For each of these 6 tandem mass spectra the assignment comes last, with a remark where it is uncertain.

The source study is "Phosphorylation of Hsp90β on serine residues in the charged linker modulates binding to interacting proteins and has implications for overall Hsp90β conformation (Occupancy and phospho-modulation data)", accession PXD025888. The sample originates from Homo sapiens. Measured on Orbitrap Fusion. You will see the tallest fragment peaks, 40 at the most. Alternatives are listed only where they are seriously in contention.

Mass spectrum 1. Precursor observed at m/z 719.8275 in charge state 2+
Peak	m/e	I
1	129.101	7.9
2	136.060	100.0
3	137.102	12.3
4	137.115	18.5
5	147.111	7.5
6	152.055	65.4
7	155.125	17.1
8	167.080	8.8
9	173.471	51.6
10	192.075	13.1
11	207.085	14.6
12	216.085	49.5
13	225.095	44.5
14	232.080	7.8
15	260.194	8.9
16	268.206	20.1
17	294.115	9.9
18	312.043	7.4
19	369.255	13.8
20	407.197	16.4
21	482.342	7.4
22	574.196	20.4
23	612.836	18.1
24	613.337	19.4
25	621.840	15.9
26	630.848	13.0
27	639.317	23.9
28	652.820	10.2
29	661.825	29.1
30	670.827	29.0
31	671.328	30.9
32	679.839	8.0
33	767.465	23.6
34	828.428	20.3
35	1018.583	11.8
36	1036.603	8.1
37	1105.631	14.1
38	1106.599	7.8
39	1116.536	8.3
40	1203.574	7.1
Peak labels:
mz,ion
155.125,y1 +K[+8.0142]
268.206,y2 +L
369.255,y3 +T
482.342,y4 +L
767.465,y7 +PST
225.095,b2 +HS
137.115,y1-H2O
207.085,b2-H2O
294.115,b3-H3PO4
407.197,b4-H3PO4
574.196,b5-H3PO4
670.827,precursor-H3PO4²⁺
671.328,precursor-H3PO4²⁺ 13C
Best hit: HSS[+79.9663]IS[+79.9663]PSTLTLK[+8.0142] [0.85]; else HS[+79.9663]SIS[+79.9663]PSTLTLK[+8.0142] [0.15]
Mass error: +0.5 ppm | From protein: Cyclin-dependent kinase 13 (CDK13, Q14004) | Location: 435-446 | Species: Homo sapiens | Observed mass: 1437.640 Da

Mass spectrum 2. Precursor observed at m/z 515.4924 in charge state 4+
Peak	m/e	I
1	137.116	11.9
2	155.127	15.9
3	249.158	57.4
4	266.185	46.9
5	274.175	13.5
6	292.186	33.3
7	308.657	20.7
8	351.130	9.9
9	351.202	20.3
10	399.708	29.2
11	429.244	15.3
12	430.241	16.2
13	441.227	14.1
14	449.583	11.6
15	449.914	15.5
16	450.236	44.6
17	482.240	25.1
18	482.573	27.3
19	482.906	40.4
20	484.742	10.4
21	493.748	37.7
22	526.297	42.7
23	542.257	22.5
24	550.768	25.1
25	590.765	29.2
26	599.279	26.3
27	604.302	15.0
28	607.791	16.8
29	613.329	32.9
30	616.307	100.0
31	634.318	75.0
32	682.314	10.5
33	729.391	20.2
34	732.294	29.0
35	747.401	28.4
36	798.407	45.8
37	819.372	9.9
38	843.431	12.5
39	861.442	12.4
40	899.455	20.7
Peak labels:
mz,ion
155.127,y1 +K[+8.0142]
292.186,y2 +H
429.244,y3 +H
526.297,y4 +P
613.329,y5 +S
798.407,y7 +GQ
399.708,y7²⁺
899.455,y8 +T
450.236,y8²⁺
493.748,y9²⁺ +S
550.768,y10²⁺ +N
607.791,y11²⁺ +N
266.185,b2 +VR[+10.0083]
732.294,b6
137.116,y1-H2O
274.175,y2-H2O
441.227,y8-H2O²⁺
484.742,y9-H2O²⁺
542.257,y10-NH3²⁺
249.158,b2-NH3
634.318,b6-H3PO4
747.401,b7-H3PO4
861.442,b8-H3PO4
Best hit: VR[+10.0083]PS[+79.9663]SDLNNSTGQSPHHK[+8.0142] [0.60]; else VR[+10.0083]PSS[+79.9663]DLNNSTGQSPHHK[+8.0142] [0.35]
From protein: MAP/microtubule affinity-regulating kinase 3 (MARK3, P27448) | Location: 387-404 | Species: Homo sapiens | Observed mass: 2057.940 Da

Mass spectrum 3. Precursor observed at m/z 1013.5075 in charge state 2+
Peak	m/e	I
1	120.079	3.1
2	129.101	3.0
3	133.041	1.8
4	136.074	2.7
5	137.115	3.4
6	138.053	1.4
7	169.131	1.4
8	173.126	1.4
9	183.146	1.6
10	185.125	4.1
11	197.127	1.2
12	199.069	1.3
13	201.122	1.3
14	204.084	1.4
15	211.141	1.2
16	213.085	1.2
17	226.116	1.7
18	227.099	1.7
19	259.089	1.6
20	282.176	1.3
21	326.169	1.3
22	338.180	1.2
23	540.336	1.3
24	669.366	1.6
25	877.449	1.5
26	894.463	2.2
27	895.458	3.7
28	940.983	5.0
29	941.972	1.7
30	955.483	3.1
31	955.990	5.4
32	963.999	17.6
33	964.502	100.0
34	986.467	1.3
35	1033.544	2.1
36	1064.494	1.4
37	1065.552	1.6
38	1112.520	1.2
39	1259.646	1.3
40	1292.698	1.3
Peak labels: -
Best hit: unassigned
Observed mass: 2025.000 Da

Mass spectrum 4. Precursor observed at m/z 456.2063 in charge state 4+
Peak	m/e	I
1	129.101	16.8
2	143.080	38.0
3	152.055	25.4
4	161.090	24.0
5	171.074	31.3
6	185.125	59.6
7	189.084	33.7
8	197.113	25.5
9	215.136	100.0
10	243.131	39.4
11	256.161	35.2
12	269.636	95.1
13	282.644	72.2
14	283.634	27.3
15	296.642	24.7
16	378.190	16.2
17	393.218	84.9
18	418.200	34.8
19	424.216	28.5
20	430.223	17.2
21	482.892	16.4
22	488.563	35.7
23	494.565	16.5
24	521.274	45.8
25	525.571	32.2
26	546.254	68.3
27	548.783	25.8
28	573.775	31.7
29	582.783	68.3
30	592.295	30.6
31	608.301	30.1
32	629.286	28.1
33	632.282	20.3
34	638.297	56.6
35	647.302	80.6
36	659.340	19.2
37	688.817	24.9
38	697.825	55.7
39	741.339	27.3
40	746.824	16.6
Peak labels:
mz,ion
185.125,y1 +R[+10.0083]
256.161,y2 +A
393.218,y3 +H
197.113,y3²⁺
521.274,y4 +Q
608.301,y5 +S
378.190,y6²⁺ +F
243.131,b2 +LE
582.783,y10-H3PO4²⁺
647.302,y11-H3PO4²⁺
697.825,y12-H3PO4²⁺
741.339,y13-H3PO4²⁺
215.136,a2
161.090,int ST-CO
171.074,int ST-H2O
189.084,int ST
Best hit: LESTES[+79.9663]R[+10.0083]SSFSQHAR[+10.0083] [0.80]; else LESTESR[+10.0083]S[+79.9663]SFSQHAR[+10.0083] [0.10]; else LESTESR[+10.0083]SS[+79.9663]FSQHAR[+10.0083] [0.10]
From protein: Prelamin-A/C (LMNA, P02545) | Location: 421-435 | Species: Homo sapiens | Observed mass: 1820.796 Da

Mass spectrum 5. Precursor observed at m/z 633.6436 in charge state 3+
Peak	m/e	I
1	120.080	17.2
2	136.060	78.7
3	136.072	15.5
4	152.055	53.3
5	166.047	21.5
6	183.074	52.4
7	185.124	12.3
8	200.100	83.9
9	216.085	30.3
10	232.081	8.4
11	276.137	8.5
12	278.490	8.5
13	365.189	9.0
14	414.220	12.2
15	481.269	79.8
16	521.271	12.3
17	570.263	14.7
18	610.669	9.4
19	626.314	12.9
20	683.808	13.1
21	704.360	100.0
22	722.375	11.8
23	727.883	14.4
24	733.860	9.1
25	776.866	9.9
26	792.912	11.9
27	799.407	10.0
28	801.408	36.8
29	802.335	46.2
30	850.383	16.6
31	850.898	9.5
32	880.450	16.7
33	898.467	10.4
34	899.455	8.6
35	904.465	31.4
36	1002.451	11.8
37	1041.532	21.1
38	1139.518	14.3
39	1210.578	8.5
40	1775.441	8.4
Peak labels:
mz,ion
185.124,y1 +R[+10.0083]
481.269,y4 +PQA
802.335,y7 +PGS[+79.9663]
1002.451,y9 +TV
1139.518,y10 +H
570.263,y10²⁺
683.808,y13²⁺ +AGV
776.866,y15²⁺ +SV
850.383,y16²⁺ +F
200.100,b2 +AQ
626.314,b13²⁺
704.360,y7-H3PO4
904.465,y9-H3PO4
1041.532,y10-H3PO4
521.271,y10-H3PO4²⁺
727.883,y15-H3PO4²⁺
801.408,y16-H3PO4²⁺
183.074,b2-NH3
365.189,int AGVH
120.080,immonium F
850.898,y16²⁺ 13C
Best hit: AQFSVAGVHTVPGS[+79.9663]PQAR[+10.0083] [0.99]
Mass error: +0.8 ppm | From protein: Tensin-1 (TNS1, Q9HBL0) | Location: 1268-1285 | Species: Homo sapiens | Observed mass: 1897.909 Da

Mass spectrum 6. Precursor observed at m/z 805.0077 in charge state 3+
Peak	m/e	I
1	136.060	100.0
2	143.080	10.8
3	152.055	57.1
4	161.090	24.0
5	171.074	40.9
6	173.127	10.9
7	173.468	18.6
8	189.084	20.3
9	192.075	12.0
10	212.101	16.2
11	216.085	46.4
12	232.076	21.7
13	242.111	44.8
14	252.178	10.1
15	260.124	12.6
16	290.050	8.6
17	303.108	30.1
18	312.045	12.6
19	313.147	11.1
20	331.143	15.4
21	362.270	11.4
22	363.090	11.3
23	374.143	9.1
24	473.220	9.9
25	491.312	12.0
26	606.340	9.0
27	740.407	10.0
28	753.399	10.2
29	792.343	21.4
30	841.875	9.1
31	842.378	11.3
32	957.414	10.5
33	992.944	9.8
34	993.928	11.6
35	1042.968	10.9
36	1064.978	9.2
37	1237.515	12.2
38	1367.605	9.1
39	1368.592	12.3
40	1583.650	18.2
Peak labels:
mz,ion
362.270,y3 +K[+8.0142]AK[+8.0142]
491.312,y4 +E
606.340,y5 +D
753.399,y6 +F
189.084,b2 +TS
260.124,b3 +A
173.127,y3-NH3²⁺
1367.605,y12-H3PO4
1583.650,y14-H3PO4
792.343,y14-H3PO4²⁺
841.875,y15-H3PO4²⁺
957.414,y17-H3PO4²⁺
992.944,y18-H3PO4²⁺
171.074,b2-H2O
242.111,b3-H2O
313.147,b4-H2O
161.090,a2
303.108,int AAC[+57.0215]
331.143,int C[+57.0215]AV
374.143,int AAAC[+57.0215]
842.378,y15-H3PO4²⁺ 13C
1368.592,y12-H3PO4 13C
Best hit: TSAAAC[+57.0215]AVTDLS[+79.9663]DDSDFDEK[+8.0142]AK[+8.0142] [0.50]; else TSAAAC[+57.0215]AVTDLSDDS[+79.9663]DFDEK[+8.0142]AK[+8.0142] [0.45]
From protein: Something about silencing protein 10 (UTP3, Q9NQZ2) | Location: 354-375 | Species: Homo sapiens | Observed mass: 2412.001 Da